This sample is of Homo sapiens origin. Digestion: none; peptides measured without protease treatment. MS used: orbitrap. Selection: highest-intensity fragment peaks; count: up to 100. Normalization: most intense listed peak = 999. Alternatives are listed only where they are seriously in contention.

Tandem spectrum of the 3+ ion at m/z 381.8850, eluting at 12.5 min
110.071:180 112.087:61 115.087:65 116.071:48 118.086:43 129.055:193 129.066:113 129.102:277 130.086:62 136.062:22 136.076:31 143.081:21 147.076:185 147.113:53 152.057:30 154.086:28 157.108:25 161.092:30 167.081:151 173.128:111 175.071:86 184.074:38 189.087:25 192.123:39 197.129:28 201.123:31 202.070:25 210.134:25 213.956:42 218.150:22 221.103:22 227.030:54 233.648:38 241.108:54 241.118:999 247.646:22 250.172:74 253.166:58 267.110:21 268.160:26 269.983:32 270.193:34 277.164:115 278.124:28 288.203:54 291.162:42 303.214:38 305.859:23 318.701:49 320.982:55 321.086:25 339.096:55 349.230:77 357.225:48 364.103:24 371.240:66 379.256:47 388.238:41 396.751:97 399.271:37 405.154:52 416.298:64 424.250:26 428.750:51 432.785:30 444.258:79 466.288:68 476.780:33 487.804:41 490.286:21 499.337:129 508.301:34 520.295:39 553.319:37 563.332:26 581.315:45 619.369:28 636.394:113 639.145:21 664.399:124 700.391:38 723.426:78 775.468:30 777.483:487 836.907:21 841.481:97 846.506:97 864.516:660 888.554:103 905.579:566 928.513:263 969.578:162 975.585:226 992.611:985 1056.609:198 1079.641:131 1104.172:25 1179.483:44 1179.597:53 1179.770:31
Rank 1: SSIRHM[Oxidation]IRK (0.90)
Modifications: oxidation on M6
Calculated mass: 1142.6342 Da
Precursor mass error: -0.9 ppm
Matched intensity: 38%
Bonds covered: 8 of 8
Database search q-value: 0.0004
Protein match: Large ribosomal subunit protein eL28 (RPL28, P46779)
Species: Homo sapiens
Neutral mass: 1142.633 Da
Residues whose order the peaks leave open: none
Peak assignments: {"y1": 147.11, "y2": 303.21, "y3": 416.30, "y4": 563.33, "y5": 700.39, "y6²⁺": 428.75, "y7": 969.58, "y8": 1056.61, "b2": 175.07, "b4": 444.26, "b5": 581.32, "b5²⁺": 291.16, "y1-H2O": 129.10, "y1-NH3": 130.09, "y3-NH3": 399.27, "y4-CH4SO": 499.34, "y5-CH4SO": 636.39, "y6-CH4SO²⁺": 396.75, "y7-CH4SO": 905.58, "y7-NH3²⁺": 476.78, "y8-CH4SO": 992.61, "y8-NH3²⁺": 520.30, "a2": 147.08, "a5": 553.32, "Imm-H": 110.07, "Imm-R-NH3": 112.09}